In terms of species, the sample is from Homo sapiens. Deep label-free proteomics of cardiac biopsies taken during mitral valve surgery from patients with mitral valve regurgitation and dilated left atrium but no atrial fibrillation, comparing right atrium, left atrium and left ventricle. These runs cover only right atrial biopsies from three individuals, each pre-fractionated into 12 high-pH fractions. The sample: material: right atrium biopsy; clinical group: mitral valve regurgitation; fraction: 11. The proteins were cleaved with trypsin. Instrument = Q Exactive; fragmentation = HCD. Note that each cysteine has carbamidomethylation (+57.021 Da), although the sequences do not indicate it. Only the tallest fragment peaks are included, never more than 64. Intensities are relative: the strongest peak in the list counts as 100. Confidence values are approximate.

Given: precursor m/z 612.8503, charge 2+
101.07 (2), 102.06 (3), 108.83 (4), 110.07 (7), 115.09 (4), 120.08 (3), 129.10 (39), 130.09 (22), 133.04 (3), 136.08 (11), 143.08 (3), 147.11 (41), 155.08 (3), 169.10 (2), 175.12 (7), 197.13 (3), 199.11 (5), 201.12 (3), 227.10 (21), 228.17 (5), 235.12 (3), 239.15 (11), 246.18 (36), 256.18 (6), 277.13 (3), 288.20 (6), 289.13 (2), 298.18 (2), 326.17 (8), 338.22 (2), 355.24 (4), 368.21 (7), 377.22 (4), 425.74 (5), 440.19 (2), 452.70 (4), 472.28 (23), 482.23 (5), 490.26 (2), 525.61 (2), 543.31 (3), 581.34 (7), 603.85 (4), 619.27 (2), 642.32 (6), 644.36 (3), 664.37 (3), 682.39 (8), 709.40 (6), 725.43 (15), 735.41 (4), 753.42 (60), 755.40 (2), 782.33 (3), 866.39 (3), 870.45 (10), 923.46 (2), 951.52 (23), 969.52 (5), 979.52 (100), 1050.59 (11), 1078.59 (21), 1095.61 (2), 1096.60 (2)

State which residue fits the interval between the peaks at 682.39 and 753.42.
The spacing of 71.03 matches alanine (A), whose residue mass is 71.04.

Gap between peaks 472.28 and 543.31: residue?
The gap amounts to 71.03; the matching residue is alanine (A) at residue mass 71.04.

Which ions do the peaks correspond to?
147.11,y1 +K
246.18,y2 +V
472.28,y4 +PE
543.31,y5 +A
644.36,y6 +T
870.45,y8 +PE
969.52,y9 +V
256.18,b2 +VR
355.24,b3 +V
581.34,b5 +PE
682.39,b6 +T
753.42,b7 +A
377.22,b7(2+)
425.74,b8(2+) +P
979.52,b9 +E
490.26,b9(2+)
1078.59,b10 +V
129.10,y1-H2O
130.09,y1-NH3
228.17,y2-H2O
239.15,b2-NH3
338.22,b3-NH3
664.37,b6-H2O
735.41,b7-H2O
368.21,b7-H2O(2+)
725.43,a7
951.52,a9
1050.59,a10
603.85,parent-H2O(2+)
169.10,int. AP
197.13,int. VP
199.11,int. PE-CO
227.10,int. PE
326.17,int. VPE
102.06,imm(E)

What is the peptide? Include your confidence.
1. VRVPETAPEVK: 99%

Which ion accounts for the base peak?
Peak m/z 979.52 -> b9: the first 9 residues (VRVPETAPE), charge 1+.

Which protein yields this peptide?
E3 ubiquitin-protein ligase UBR3 (UBR3, Q6ZT12), residues 1002 to 1012.